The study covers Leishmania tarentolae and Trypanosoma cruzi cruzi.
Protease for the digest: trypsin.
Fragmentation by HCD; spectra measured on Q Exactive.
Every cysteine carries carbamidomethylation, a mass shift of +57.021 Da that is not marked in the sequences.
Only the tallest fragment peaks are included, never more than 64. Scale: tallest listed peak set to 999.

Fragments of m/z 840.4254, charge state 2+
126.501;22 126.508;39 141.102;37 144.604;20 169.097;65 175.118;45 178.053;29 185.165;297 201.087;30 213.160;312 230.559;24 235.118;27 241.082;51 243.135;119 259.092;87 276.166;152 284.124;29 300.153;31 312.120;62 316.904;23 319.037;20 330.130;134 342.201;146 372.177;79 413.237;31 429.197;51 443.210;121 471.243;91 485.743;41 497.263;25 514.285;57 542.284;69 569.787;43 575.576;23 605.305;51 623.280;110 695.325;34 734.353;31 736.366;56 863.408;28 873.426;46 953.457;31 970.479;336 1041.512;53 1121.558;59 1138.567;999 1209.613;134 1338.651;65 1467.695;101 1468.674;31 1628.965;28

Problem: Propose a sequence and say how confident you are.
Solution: VLEEAPAPHLSMETR
Conf.: confident
Not ruled out: none found

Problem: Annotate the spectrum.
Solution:
175.118  y1
276.166  y2
623.280  y5
736.366  y6
873.426  y7
970.479  y8
485.743  y8++
1041.512  y9
1138.567  y10
569.787  y10++
1209.613  y11
605.305  y11++
1338.651  y12
1467.695  y13
734.353  y13++
213.160  b2
342.201  b3
471.243  b4
542.284  b5
953.457  y8-NH3
1121.558  y10-NH3
185.165  a2
514.285  a5
141.102  int. AP-CO
169.097  int. AP
201.087  int. EA
235.118  int. PH
241.082  int. EE-H2O
243.135  int. LE
259.092  int. EE
312.120  int. EEA-H2O
330.130  int. EEA
372.177  int. LEE

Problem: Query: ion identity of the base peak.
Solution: The m/z 1138.567 peak is y10, meaning the last 10 residues (PAPHLSMETR), charge 1+.

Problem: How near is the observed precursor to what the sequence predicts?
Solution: The error is +0.8 ppm relative to the theoretical m/z of 840.4247.

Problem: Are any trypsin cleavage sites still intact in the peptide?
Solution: No missed cleavages.